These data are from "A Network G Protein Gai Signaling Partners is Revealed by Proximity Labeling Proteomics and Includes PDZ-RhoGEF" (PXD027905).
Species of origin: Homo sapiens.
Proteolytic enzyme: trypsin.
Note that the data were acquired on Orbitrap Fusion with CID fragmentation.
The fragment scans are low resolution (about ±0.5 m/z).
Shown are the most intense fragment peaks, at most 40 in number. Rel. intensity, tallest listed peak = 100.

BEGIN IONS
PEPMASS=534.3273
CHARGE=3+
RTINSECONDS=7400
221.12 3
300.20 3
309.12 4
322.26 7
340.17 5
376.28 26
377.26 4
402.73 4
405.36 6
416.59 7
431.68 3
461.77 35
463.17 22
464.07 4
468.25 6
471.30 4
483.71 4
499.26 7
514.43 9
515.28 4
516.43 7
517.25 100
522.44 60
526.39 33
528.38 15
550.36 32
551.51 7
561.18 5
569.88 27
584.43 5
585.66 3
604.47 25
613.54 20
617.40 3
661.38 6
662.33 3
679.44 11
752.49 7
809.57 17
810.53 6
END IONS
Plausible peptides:
  [TMT6plex]-LQLPAGLESSK[TMT6plex], very strong
Modifications: a TMT 6/10/11-plex tag on the N-terminus and a TMT 6/10/11-plex tag on K11 | Molecular formula: C66[13C]8H127N15[15N]2O21 | Monoisotopic mass: 1599.9602 Da | Error: -0.1 ppm | Matched intensity: 74% | Cleavages seen: 8 of 10 | From protein: Protein FAM171A1 (FAM171A1, Q5VUB5) | Position in protein: 342-352 | Organism: Homo sapiens | Measured neutral mass: 1599.960 Da | Residues whose order the peaks leave open: L1-Q2, P4-A5
Peak identities:
340.17 → y4++
376.28 → y1+
377.26 → y1+ iso1
405.36 → b6++
461.77 → b7++
463.17 → y2+
464.07 → y2+ iso1
471.30 → b2+
517.25 → b8-H2O++
526.39 → b8++
528.38 → p-H2O+++
550.36 → y3+
551.51 → y3+ iso1
569.88 → b9++
584.43 → b3+
604.47 → b10-H2O++
613.54 → b10++
661.38 → y4-H2O+
679.44 → y4+
752.49 → b5+
809.57 → b6+
810.53 → b6+ iso1